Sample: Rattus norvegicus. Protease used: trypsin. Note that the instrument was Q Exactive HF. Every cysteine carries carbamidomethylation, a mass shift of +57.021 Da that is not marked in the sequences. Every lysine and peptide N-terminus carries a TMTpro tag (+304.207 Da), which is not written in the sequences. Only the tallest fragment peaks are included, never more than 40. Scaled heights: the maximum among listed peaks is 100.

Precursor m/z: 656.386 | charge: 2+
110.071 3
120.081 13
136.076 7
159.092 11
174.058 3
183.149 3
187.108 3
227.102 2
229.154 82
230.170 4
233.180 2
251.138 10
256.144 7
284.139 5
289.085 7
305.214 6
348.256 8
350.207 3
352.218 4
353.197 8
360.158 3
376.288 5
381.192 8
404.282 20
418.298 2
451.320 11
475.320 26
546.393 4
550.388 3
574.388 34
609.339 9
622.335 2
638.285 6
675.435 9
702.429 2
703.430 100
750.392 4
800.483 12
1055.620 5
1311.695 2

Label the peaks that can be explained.
229.15 (y2) | 609.34 (y5) | 404.28 (b1) | 475.32 (b2) | 574.39 (b3) | 703.43 (b4) | 800.48 (b5) | 376.29 (a1) | 546.39 (a3) | 675.44 (a4) | 227.10 (int(EP)) | 256.14 (int(PW-CO)) | 284.14 (int(PW)) | 381.19 (int(PPW)) | 159.09 (imm W) | 305.21 (whole tag)

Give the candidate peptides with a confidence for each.
1. VAVEPPWPL: 99%